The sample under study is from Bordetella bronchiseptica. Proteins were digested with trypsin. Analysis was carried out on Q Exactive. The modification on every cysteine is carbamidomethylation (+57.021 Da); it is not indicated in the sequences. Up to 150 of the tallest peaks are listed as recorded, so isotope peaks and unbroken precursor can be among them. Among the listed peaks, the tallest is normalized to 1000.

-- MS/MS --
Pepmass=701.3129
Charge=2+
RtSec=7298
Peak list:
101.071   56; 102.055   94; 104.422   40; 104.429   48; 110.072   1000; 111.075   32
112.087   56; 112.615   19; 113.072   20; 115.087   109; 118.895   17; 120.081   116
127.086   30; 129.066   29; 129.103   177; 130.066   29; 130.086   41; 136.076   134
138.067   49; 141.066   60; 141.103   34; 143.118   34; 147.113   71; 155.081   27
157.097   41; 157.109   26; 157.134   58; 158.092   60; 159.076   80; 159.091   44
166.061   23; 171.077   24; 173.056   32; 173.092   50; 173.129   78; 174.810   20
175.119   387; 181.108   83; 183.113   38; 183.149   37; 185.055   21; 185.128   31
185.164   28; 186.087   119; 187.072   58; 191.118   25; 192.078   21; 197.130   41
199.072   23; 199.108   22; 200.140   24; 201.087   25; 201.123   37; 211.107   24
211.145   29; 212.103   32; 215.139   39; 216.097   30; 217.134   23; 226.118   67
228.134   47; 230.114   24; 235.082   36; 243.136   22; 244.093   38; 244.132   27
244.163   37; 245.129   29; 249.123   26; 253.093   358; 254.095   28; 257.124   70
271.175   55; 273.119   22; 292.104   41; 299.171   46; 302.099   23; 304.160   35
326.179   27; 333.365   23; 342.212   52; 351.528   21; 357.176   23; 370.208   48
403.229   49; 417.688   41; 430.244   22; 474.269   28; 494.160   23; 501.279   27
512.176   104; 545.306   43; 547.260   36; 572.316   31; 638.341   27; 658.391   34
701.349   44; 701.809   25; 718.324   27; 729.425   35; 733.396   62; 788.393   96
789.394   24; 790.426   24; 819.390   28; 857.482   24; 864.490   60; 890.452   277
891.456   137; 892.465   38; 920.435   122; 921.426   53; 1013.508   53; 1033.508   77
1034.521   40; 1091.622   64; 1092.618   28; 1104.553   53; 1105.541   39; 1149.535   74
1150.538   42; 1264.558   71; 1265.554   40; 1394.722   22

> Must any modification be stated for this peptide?
No, none to report.

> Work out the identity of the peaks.
175.119  y1
304.160  y2
547.260  y4
890.452  y7
1149.535  y10
1264.558  y11
253.093  b2
512.176  b5
157.109  y1-H2O
158.092  y1-NH3
235.082  b2-H2O
494.160  b5-H2O
102.055  immonium E
110.072  immonium H
112.087  immonium R-NH3
120.081  immonium F
159.091  immonium W
111.075  immonium H M+1
254.095  b2 M+1
891.456  y7 M+1
892.465  y7 M+2
1150.538  y10 M+1
1265.554  y11 M+1

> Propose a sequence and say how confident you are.
HDSGDPFVWGER
Probability correct: 99%
Probable co-eluting peptide: ALTRPPVELNPQSEAASPAR/3 at m/z 702.04, with b2 185.128, y4 430.244, y5 501.279, y6 572.316, y8 788.393, b8 864.490, y10 1013.508, b10 1091.622